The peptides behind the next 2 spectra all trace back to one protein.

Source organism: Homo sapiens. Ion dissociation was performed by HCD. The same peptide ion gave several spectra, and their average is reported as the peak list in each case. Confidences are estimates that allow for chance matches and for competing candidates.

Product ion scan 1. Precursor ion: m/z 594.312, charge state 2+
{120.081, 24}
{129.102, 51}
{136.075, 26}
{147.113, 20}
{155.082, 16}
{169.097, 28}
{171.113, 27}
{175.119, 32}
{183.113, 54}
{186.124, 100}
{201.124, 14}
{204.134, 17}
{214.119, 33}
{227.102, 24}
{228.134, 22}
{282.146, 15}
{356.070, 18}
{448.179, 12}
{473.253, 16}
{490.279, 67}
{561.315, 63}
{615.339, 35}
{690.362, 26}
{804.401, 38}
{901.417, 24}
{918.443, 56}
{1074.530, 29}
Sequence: IGVNNEAPFAR (very strong)
Interpreted peaks:
| m/z | ion |
|---|---|
| 120.081 | immonium F |
| 169.097 | int. AP |
| 171.113 | b2 |
| 175.119 | y1 |
| 186.124 | int. VN-CO |
| 214.119 | int. VN |
| 473.253 | y4-NH3 |
| 490.279 | y4 |
| 561.315 | y5 |
| 690.362 | y6 |
| 804.401 | y7 |
| 901.417 | y8-NH3 |
| 918.443 | y8 |
| 1074.530 | y10 |

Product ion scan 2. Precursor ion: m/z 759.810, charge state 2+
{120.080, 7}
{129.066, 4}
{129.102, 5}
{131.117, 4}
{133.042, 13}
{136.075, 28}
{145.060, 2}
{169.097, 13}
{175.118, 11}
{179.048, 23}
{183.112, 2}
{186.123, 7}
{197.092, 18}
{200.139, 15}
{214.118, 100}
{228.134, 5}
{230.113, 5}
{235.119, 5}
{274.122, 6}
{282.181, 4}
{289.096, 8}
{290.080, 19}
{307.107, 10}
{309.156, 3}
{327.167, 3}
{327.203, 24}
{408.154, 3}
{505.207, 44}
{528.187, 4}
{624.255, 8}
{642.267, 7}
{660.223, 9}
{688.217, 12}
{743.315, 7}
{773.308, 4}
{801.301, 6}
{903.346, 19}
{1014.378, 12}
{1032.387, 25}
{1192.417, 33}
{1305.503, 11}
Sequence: VNLC(cam)EC(cam)THPTQC(cam) (very strong)
Interpreted peaks:
| m/z | ion |
|---|---|
| 133.042 | immonium C(cam) |
| 179.048 | y1 |
| 186.123 | a2 |
| 197.092 | b2-NH3 |
| 200.139 | int. NL-CO |
| 214.118 | b2 |
| 228.134 | int. NL |
| 230.113 | int. TQ |
| 235.119 | int. HP |
| 274.122 | int. LC(cam) |
| 289.096 | y2-H2O |
| 290.080 | y2-NH3 |
| 307.107 | y2 |
| 309.156 | int. PTQ-H2O |
| 327.167 | int. PTQ |
| 327.203 | b3 |
| 408.154 | y3 |
| 505.207 | y4 |
| 528.187 | int. EC(cam)TH |
| 624.255 | y5-H2O |
| 642.267 | y5 |
| 743.315 | y6 |
| 903.346 | y7 |
| 1032.387 | y8 |
| 1192.417 | y9 |
| 1305.503 | y10 |

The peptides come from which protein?
Desmocollin-3 (DSC3, Q14574).

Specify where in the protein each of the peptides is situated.
IGVNNEAPFAR (435-445), VNLCECTHPTQC (666-677).

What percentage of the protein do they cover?
23/896 residues (3%).